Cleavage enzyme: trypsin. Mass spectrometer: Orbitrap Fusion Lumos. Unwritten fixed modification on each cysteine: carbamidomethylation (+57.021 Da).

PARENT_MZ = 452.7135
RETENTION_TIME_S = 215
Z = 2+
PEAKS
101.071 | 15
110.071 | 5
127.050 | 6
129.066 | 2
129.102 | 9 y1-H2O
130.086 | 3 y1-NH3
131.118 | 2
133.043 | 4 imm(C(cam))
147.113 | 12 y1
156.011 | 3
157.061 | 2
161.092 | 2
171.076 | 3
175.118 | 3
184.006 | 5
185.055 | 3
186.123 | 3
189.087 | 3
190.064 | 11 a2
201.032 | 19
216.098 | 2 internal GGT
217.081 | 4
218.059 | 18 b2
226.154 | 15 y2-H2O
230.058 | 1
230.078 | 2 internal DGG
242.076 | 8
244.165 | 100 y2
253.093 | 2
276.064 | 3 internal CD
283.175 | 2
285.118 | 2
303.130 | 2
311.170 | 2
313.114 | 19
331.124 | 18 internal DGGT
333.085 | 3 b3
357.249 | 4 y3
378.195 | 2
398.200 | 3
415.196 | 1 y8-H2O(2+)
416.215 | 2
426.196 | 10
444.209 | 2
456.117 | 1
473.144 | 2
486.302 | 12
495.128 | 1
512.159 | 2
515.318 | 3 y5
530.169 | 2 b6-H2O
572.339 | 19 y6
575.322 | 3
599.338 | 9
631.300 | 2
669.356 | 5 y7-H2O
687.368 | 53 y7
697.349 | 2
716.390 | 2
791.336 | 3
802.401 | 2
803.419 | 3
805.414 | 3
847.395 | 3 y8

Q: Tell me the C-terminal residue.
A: It is lysine (K).

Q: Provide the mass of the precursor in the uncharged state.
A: The expression (m/z − 1.00728) × 2 evaluates to 903.412 Da.

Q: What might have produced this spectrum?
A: GCDGGTIPK (very strong, 99%)

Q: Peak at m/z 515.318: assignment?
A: m/z 515.318, ion y5, the last 5 residues (GTIPK), charge 1+.

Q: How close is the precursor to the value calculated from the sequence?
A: That is an error of +0.5 ppm, since the calculated m/z is 452.7133.

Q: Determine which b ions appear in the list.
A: b2 and b3.